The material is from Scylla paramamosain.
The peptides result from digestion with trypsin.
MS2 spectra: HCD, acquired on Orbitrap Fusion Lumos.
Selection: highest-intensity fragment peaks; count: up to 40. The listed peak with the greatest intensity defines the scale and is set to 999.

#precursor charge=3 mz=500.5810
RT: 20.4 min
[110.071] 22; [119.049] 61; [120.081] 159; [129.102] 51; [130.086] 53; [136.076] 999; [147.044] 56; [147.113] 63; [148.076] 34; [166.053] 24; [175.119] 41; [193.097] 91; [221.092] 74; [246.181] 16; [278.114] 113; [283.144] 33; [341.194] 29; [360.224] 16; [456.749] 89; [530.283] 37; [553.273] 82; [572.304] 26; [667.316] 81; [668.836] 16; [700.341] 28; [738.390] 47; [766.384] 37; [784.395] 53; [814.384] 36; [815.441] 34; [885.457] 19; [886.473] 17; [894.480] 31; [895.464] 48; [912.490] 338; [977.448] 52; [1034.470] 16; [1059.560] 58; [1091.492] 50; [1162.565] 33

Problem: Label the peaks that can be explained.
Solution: 120.081 = imm(F), 129.102 = y1-H2O, 130.086 = y1-NH3, 136.076 = imm(Y), 147.113 = y1, 193.097 = a2, 221.092 = b2, 246.181 = y2, 278.114 = b3, 341.194 = int PSR, 360.224 = y3, 456.749 = y8^2, 530.283 = y9^2, 553.273 = int PSRPD, 572.304 = y5, 667.316 = int PSRPDN, 668.836 = y12^2, 815.441 = y7, 894.480 = y8-H2O, 895.464 = y8-NH3, 912.490 = y8, 1059.560 = y9

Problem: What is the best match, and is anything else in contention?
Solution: YGGYFPSRPDNVK
Posterior probability: 99%

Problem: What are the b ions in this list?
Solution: b2 and b3.

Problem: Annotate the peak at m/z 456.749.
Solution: The peak at m/z 456.749 belongs to y8^2, i.e. the last 8 residues (PSRPDNVK), charge 2+.

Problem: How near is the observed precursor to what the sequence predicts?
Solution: The mass error is +0.5 ppm, as the calculated m/z is 500.5808.